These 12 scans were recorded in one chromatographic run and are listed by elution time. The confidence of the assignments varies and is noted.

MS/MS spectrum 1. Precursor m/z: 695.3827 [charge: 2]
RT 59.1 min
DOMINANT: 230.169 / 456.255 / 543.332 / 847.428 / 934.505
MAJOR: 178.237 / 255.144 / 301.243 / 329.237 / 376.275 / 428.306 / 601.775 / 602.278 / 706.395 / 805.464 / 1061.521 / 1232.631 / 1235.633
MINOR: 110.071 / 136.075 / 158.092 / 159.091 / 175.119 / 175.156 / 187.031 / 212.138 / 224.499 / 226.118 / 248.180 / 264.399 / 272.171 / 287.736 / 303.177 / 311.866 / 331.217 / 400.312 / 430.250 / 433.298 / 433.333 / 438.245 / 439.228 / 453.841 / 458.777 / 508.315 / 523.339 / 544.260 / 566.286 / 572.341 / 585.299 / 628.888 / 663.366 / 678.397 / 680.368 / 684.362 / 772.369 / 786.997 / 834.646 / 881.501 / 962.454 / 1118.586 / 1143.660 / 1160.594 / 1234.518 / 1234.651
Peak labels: 175.119 y(1) +R, 272.171 y(2) +P, 456.255 y(4) +PS, 585.299 y(5) +E, 684.362 y(6) +V, 847.428 y(7) +Y, 962.454 y(8) +D, 1061.521 y(9) +V, 329.237 b(1) +[+229.1629]-V, 428.306 b(2) +V, 543.332 b(3) +D, 706.395 b(4) +Y, 805.464 b(5) +V, 934.505 b(6) +E, 1118.586 b(8) +PS, 158.092 y(1)-NH3, 255.144 y(2)-NH3, 438.245 y(4)-H2O, 439.228 y(4)-NH3, 301.243 a(1), 400.312 a(2), 678.397 a(4), 136.075 imm(Y), 230.169 whole tag
Peptide: [+229.1629]-VVDYVEPSPR, 99%
Formula: C60[13C]4H101N14[15N]O19
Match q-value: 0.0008
Protein's organism: Felis catus
Observed mass: 1388.751 Da
Cleavage: one end was not made by the enzyme
Order not fixed by the main ion series: P7-S8

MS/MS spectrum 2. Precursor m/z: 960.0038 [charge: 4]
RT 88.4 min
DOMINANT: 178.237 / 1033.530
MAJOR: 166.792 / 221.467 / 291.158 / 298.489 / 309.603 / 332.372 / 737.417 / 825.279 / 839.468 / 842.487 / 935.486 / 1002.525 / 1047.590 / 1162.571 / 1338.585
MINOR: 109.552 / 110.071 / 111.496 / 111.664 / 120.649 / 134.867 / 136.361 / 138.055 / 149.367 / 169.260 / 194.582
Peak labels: 1033.530 y(7), 1162.571 y(8) +E, 1002.525 b(7), 737.417 b(9)²⁺ +NK[+229.1629], 842.487 b(11)²⁺ +PL, 1047.590 b(15)²⁺, 935.486 b(21)³⁺, 110.071 imm(H)
Peptide: [+229.1629]-SQTVLEN[+0.9840]NK[+229.1629]PLPEALQGQHMEPSEEQSK[+229.1629], 50% or [+229.1629]-SQTVLENN[+0.9840]K[+229.1629]PLPEALQGQHMEPSEEQSK[+229.1629], 5%
Observed mass: 3835.986 Da

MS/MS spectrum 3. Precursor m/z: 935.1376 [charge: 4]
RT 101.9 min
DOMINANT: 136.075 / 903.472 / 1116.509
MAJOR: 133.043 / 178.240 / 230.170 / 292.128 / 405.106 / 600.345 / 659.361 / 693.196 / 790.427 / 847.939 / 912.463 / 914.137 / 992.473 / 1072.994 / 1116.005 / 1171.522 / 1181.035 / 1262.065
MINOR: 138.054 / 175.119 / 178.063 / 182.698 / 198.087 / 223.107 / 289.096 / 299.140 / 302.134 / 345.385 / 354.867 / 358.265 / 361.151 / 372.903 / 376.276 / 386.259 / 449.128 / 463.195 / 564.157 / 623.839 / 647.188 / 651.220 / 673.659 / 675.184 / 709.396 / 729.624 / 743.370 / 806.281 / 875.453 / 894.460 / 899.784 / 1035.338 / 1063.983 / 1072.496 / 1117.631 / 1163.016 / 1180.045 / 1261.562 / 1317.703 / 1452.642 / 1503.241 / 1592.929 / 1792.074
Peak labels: 175.119 y(1) +R, 600.345 y(5), 1117.631 y(7) +C[+57.0215]K[+229.1629], 623.839 y(8)²⁺ +E, 1317.703 y(9) +A, 659.361 y(9)²⁺, 790.427 y(11)²⁺ +YV, 847.939 y(12)²⁺ +D, 912.463 y(13)²⁺ +E, 992.473 y(14)²⁺ +C[+57.0215], 1072.496 y(15)²⁺ +C[+57.0215], 1116.005 y(16)²⁺ +S, 1180.045 y(17)²⁺ +Q, 1261.562 y(18)²⁺ +Y, 289.096 b(2) +C[+57.0215]Q, 449.128 b(3) +C[+57.0215], 564.157 b(4) +D, 693.196 b(5) +E, 806.281 b(6) +L, 1063.983 y(15)-NH3²⁺, 1171.522 y(17)-NH3²⁺, 675.184 b(5)-H2O, 1035.338 b(8)-H2O, 133.043 a(1), 292.128 internal-YQ, 361.151 internal-LC[+57.0215]S, 405.106 internal-C[+57.0215]DE, 136.075 imm(Y), 230.170 whole tag, 1072.994 y(15)²⁺ iso1, 1116.509 y(16)²⁺ iso1, 1262.065 y(18)²⁺ iso1
Peptide: C[+57.0215]QC[+57.0215]DELC[+57.0215]SYYQSC[+57.0215]C[+57.0215]EDYVAEC[+57.0215]K[+229.1629]PQVTR, 99%
Formula: C149[13C]4H234N41[15N]O55S6
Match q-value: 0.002
Protein's organism: Felis catus
Observed mass: 3736.521 Da
Order not fixed by the main ion series: C1-Q2, C7-Y9, Y17-V18, C21-K22, P23-T26

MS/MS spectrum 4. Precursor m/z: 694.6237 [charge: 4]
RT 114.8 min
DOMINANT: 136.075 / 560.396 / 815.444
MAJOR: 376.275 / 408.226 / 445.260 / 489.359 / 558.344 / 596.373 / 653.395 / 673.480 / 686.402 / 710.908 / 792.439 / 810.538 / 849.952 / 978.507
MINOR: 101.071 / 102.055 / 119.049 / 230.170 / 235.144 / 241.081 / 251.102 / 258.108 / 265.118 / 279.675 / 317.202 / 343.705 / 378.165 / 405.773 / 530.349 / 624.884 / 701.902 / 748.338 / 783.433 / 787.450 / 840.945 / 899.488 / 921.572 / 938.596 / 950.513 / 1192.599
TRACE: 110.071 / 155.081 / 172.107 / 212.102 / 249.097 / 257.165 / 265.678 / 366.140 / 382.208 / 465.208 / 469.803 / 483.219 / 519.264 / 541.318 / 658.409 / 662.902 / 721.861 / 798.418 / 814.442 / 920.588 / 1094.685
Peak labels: 376.275 y(1) +K[+229.1629], 489.359 y(2) +L, 560.396 y(3) +A, 673.480 y(4) +I, 810.538 y(5) +H, 405.773 y(5)²⁺, 938.596 y(6) +Q, 469.803 y(6)²⁺, 1094.685 y(8) +GV, 596.373 y(9)²⁺ +P, 624.884 y(10)²⁺ +G, 653.395 y(11)²⁺ +G, 710.908 y(12)²⁺ +N[+0.9840], 792.439 y(13)²⁺ +Y, 849.952 y(14)²⁺ +D, 899.488 y(15)²⁺ +V, 317.202 b(1) +[+229.1629]-S, 445.260 b(2) +Q, 558.344 b(3) +I, 686.402 b(4) +Q, 815.444 b(5) +E, 978.507 b(6) +Y, 1192.599 b(8) +VD, 921.572 y(6)-NH3, 840.945 y(14)-H2O²⁺, 541.318 b(3)-NH3, 798.418 b(5)-NH3, 530.349 a(3), 658.409 a(4), 787.450 a(5), 950.513 a(6), 155.081 internal-GP, 212.102 internal-GGP, 258.108 internal-QE, 378.165 internal-YVD, 382.208 internal-PGVQ, 519.264 internal-PGVQH, 101.071 imm(Q), 102.055 imm(E), 110.071 imm(H), 136.075 imm(Y), 230.170 whole tag
Peptide: [+229.1629]-SQIQEYVDYN[+0.9840]GGPGVQHIALK[+229.1629], 98%
Formula: C119[13C]8H197N29[15N]2O38
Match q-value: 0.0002
Protein's organism: Felis catus
Observed mass: 2774.466 Da
Order not fixed by the main ion series: G14-V15

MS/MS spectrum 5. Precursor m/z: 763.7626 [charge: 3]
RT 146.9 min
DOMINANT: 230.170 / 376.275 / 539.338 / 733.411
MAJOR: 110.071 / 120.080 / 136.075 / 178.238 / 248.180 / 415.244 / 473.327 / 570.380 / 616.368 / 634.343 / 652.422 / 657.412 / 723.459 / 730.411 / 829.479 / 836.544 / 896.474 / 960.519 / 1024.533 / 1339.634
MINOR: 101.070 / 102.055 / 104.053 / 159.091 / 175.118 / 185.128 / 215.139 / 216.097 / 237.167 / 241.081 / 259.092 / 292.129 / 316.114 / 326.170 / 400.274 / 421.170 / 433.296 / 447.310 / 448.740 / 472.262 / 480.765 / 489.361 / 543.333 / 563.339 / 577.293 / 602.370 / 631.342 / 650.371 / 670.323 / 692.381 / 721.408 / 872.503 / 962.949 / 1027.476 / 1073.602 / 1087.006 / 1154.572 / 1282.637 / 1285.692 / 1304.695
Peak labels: 376.275 y(1) +K[+229.1629], 539.338 y(2) +Y, 652.422 y(3) +L, 723.459 y(4) +A, 836.544 y(5) +L, 634.343 b(4), 733.411 b(5) +V, 896.474 b(6) +Y, 1024.533 b(7) +Q, 1339.634 b(10) +EEG, 185.128 internal-LA, 241.081 internal-EE-H2O, 259.092 internal-EE, 292.129 internal-YQ, 316.114 internal-EEG, 421.170 internal-YQE, 101.070 imm(Q), 102.055 imm(E), 104.053 imm(M), 136.075 imm(Y), 230.170 whole tag
Peptide: [+229.1629]-TMATVYQEEGILALYK[+229.1629] with an M+1 precursor, 98%
Formula: C99[13C]8H172N20[15N]2O30S
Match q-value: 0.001
Protein's organism: Felis catus
Observed mass: 2288.266 Da (M+1 peak)
Order not fixed by the main ion series: T1-T4, E8-G10

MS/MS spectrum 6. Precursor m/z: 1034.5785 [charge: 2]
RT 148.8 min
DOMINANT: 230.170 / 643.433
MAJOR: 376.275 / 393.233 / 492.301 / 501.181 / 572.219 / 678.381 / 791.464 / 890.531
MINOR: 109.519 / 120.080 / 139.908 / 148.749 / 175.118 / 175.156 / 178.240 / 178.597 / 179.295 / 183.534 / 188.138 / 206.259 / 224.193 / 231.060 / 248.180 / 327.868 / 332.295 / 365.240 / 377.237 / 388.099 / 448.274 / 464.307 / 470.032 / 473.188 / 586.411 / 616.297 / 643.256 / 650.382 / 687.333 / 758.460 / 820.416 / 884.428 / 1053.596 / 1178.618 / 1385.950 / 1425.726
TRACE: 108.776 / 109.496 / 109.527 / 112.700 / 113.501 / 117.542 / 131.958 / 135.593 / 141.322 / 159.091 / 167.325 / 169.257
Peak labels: 376.275 y(1) +K[+229.1629], 586.411 y(3) +PL, 643.433 y(4) +G, 758.460 y(5) +N[+0.9840], 1178.618 y(8) +YEQ, 393.233 b(1) +[+229.1629]-Y, 492.301 b(2) +V, 678.381 b(3) +W, 791.464 b(4) +L, 890.531 b(5) +V, 1053.596 b(6) +Y, 1425.726 b(9) +EQN[+0.9840], 365.240 a(1), 464.307 a(2), 650.382 a(3), 159.091 imm(W), 230.170 whole tag
Peptide: [+229.1629]-YVWLVYEQN[+0.9840]GPLK[+229.1629], 90%
Formula: C94[13C]8H152N18[15N]2O25
Protein's organism: Felis catus
Observed mass: 2067.142 Da
Order not fixed by the main ion series: E7-Q8, P11-L12

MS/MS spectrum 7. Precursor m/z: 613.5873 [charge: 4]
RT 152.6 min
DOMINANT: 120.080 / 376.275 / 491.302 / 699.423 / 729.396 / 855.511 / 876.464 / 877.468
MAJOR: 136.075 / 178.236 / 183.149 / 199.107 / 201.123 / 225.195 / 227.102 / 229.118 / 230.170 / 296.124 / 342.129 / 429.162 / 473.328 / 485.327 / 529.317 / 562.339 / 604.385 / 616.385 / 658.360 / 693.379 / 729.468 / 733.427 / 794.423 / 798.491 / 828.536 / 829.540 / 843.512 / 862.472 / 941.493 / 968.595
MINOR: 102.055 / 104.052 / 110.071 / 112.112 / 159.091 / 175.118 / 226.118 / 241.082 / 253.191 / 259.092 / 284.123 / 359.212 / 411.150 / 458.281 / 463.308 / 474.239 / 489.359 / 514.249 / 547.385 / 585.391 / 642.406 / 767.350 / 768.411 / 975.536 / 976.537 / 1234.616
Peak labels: 376.275 y(1) +K[+229.1629], 491.302 y(2) +D, 562.339 y(3) +A, 693.379 y(4) +M, 794.423 y(5) +T, 941.493 y(6) +F, 876.464 y(14)²⁺, 359.212 b(1) +[+229.1629]-E, 458.281 b(2) +V, 529.317 b(3) +A, 642.406 b(4) +L, 699.423 b(5) +G, 798.491 b(6) +V, 855.511 b(7) +G, 968.595 b(8) +I, 199.107 internal-PE-CO, 201.123 internal-SI, 227.102 internal-PE, 342.129 internal-PED, 429.162 internal-PEDS, 102.055 imm(E), 104.052 imm(M), 120.080 imm(F), 230.170 whole tag
Peptide: [+229.1629]-EVALGVGIPEDSIFTMADK[+229.1629] with an M+1 precursor, 99%
Formula: C104[13C]8H182N22[15N]2O34S
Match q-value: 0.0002
Protein's organism: Felis catus
Observed mass: 2450.320 Da (M+1 peak)
Order not fixed by the main ion series: P9-I13

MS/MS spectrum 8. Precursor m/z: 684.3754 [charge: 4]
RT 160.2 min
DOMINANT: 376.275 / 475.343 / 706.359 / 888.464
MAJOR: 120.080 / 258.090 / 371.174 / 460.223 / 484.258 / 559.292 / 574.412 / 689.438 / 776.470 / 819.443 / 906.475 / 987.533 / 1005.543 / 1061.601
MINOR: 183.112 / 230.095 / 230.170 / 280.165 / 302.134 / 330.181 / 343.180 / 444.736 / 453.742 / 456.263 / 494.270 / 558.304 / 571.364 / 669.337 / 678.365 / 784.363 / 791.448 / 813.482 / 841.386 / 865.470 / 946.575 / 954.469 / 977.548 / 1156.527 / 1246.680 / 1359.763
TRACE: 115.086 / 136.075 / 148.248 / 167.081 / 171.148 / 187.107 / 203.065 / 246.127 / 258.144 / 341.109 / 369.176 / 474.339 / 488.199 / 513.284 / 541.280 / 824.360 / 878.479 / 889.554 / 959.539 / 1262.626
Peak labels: 376.275 y(1) +K[+229.1629], 475.343 y(2) +V, 574.412 y(3) +V, 689.438 y(4) +D, 776.470 y(5) +S, 889.554 y(6) +I, 946.575 y(7) +G, 1061.601 y(8) +N[+0.9840], 1246.680 y(10) +GQ, 1359.763 y(11) +L, 865.470 y(14)²⁺ +PC[+57.0215]I, 460.223 b(2) +[+229.1629]-DD, 559.292 b(3) +V, 706.359 b(4) +F, 819.443 b(5) +L, 906.475 b(6) +S, 1005.543 b(7) +V, 1262.626 b(9) +PC[+57.0215], 541.280 b(3)-H2O, 888.464 b(6)-H2O, 987.533 b(7)-H2O, 678.365 a(4), 791.448 a(5), 878.479 a(6), 977.548 a(7), 187.107 internal-SV, 203.065 internal-SD, 230.095 internal-PC[+57.0215]-CO, 258.090 internal-PC[+57.0215], 258.144 internal-GIS, 302.134 internal-SDV, 371.174 internal-PC[+57.0215]I, 484.258 internal-PC[+57.0215]IL, 669.337 internal-PC[+57.0215]ILGQ, 120.080 imm(F), 230.170 whole tag
Peptide: [+229.1629]-DDVFLSVPC[+57.0215]ILGQN[+0.9840]GISDVVK[+229.1629], 98%
Formula: C116[13C]8H202N26[15N]2O38S
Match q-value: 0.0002
Protein's organism: Felis catus
Observed mass: 2733.472 Da
Order not fixed by the main ion series: D1-D2, P8-C9, G12-Q13

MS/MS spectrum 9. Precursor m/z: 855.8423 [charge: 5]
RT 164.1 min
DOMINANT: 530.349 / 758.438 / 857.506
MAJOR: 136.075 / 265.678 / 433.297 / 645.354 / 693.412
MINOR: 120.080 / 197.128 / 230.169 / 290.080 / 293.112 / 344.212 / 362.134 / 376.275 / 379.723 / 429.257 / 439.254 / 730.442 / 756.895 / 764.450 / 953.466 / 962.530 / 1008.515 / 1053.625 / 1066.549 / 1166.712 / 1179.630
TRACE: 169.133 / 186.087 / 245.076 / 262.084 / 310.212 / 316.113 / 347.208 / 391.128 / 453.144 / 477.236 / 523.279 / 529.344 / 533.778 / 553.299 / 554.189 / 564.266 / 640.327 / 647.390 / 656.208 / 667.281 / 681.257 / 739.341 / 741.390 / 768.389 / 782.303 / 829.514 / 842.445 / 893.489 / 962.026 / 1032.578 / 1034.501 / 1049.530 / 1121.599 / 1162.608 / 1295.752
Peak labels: 376.275 y(1) +K[+229.1629], 433.297 y(2) +G, 530.349 y(3) +P, 265.678 y(3)²⁺, 693.412 y(4) +Y, 347.208 y(4)²⁺, 764.450 y(5) +A, 893.489 y(6) +E, 1008.515 y(7) +D, 1121.599 y(8) +L, 344.212 b(1) +[+229.1629]-N, 645.354 b(4) +PFG, 758.438 b(5) +L, 857.506 b(6) +V, 1053.625 b(8) +PV, 1166.712 b(9) +L, 1295.752 b(10) +E, 730.442 a(5), 829.514 a(6), 169.133 internal-VP-CO, 186.087 internal-QG, 197.128 internal-VP, 245.076 internal-DE, 262.084 internal-TC[+57.0215], 290.080 internal-C[+57.0215]E, 293.112 internal-YE, 310.212 internal-LVP, 316.113 internal-DEA, 391.128 internal-TC[+57.0215]E, 439.254 internal-PVLE, 453.144 internal-C[+57.0215]EY, 553.299 internal-PVLEN, 554.189 internal-TC[+57.0215]EY, 640.327 internal-PVLENS, 120.080 imm(F), 136.075 imm(Y), 230.169 whole tag
Peptide: [+229.1629]-NPFGLVPVLENSQGQLIYESAITC[+57.0215]EYLDEAYPGK[+229.1629] with an M+2 precursor, 90%
Formula: C188[13C]8H300N42[15N]2O60S
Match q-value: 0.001
Protein's organism: Felis catus
Observed mass: 4274.175 Da (M+2 peak)
Order not fixed by the main ion series: P2-G4, P7-V8, N11-Y26

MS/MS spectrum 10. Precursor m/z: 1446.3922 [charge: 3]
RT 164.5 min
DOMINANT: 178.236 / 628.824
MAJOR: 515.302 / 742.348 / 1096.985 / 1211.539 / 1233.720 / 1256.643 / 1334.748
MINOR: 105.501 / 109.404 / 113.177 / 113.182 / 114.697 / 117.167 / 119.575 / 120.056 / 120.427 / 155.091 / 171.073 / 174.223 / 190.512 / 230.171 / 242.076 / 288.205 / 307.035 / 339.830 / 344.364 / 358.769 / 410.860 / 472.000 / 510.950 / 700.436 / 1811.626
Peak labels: 288.205 y(2) +LR, 700.436 y(6), 1233.720 y(11), 515.302 b(3) +[+229.1629]-LGD, 1256.643 b(9), 628.824 b(9)²⁺, 1096.985 b(17)²⁺, 1211.539 b(19)²⁺ +NN[+0.9840], 230.171 whole tag
Peptide: [+229.1629]-LGDLRNENDPNC[+57.0215]TYEGDNN[+0.9840]VLLQQTSGYLLGLLELR, 35% or [+229.1629]-LGDLRNENDPNC[+57.0215]TYEGDN[+0.9840]NVLLQQTSGYLLGLLELR, 15%
Observed mass: 4336.155 Da

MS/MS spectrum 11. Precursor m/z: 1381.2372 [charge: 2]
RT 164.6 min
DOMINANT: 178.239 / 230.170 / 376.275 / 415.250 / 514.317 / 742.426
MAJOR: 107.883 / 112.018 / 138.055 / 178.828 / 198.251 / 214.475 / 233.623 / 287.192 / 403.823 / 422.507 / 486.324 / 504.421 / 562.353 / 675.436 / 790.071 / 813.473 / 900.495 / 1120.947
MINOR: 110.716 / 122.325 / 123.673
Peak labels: 376.275 y(1) +K[+229.1629], 562.353 y(2) +W, 675.436 y(3) +L, 287.192 b(1) +[+229.1629]-G, 415.250 b(2) +Q, 514.317 b(3) +V, 742.426 b(5) +ID, 900.495 b(7) +AS, 486.324 a(3), 230.170 whole tag
Peptide: [+229.1629]-GQVIDASMVEGTAYLSSFLWK[+229.1629] with an M+1 precursor, 90%
Formula: C121[13C]8H200N26[15N]2O36S
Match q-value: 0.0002
Protein's organism: Felis catus
Observed mass: 2760.460 Da (M+1 peak)
Order not fixed by the main ion series: I4-D5, A6-S7, M8-F18

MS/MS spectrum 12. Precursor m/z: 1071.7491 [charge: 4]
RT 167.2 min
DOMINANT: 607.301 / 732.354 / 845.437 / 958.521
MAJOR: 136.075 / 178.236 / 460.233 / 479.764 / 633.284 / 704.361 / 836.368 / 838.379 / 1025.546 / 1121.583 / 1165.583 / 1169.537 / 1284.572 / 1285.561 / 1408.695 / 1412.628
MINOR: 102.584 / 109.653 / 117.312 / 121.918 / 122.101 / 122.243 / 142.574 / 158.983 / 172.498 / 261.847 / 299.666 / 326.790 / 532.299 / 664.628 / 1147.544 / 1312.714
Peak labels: 460.233 y(4), 607.301 y(5) +F, 836.368 y(7) +ND, 1169.537 y(10) +GYI, 1284.572 y(11) +N[+0.9840], 1412.628 y(13) +GA, 633.284 b(4), 732.354 b(5) +V, 845.437 b(6) +I, 958.521 b(7) +L, 1121.583 b(8) +Y, 1408.695 b(11) +SAE, 704.361 a(5), 136.075 imm(Y), 1285.561 y(11) iso1
Peptide: [+229.1629]-DC[+57.0215]AGVILYSAEC[+57.0215]ATQVALDGIQC[+57.0215]FGAN[+0.9840]GYINDFPMGR, 40%
Observed mass: 4282.967 Da

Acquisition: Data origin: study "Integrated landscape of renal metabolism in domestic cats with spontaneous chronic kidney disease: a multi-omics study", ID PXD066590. organism=Felis catus. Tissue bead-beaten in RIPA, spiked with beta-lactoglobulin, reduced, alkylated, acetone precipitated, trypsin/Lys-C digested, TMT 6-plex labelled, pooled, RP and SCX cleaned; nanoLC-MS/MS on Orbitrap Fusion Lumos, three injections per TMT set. Recorded for this sample: material: kidney cortex. The enzyme used for digestion was trypsin. Instrument used: Orbitrap Fusion Lumos.